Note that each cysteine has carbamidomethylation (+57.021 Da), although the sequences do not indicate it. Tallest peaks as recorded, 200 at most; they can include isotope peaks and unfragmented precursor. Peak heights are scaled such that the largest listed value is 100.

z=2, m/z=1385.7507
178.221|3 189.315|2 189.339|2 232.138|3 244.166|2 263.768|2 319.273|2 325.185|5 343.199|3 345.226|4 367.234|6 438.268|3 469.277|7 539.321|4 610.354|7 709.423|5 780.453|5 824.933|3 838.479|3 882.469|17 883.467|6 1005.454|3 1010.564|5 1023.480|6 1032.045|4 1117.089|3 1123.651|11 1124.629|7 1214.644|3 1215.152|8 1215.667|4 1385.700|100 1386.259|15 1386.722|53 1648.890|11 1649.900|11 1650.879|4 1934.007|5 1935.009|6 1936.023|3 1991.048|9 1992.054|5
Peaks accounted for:
  244.166 y2 +PK
  469.277 y4 +PQ
  882.469 y8
  1010.564 y9 +K
  1123.651 y10 +L
  1648.890 y15
  1934.007 y18 +PST
  1991.048 y19 +G
  1214.644 y24++
  343.199 b4
  539.321 b6 +PV
  610.354 b7 +A
  709.423 b8 +V
  780.453 b9 +A
  325.185 b4-H2O
  367.234 int(PVAV)
  438.268 int(PVAVA)
  883.467 y8 isotope
  1215.152 y24++ isotope
  1649.900 y15 isotope
  1935.009 y18 isotope
  1936.023 y18 2nd isotope
  1992.054 y19 isotope
Peptide: AGITPVAVAGPSTPLEADLKPSQTPQPK, probability 90%
Modifications: none | Chemical formula: C123H204N32O40 | Theoretical neutral mass: 2769.4913 Da | Precursor error: -1.6 ppm | Stretches of unproven order: A1-T4, P5-V6, P11-T13, P14-D18, P21-T24, P25-Q26, P27-K28

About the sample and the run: The sample material stems from Homo sapiens. Conditions of this sample: material: retinal pigment epithelium, organelle-enriched fraction; clinical group: early AMD (Minnesota Grading System stage 2). The protein sample was treated with trypsin for digestion. The instrument used was Orbitrap Fusion Lumos.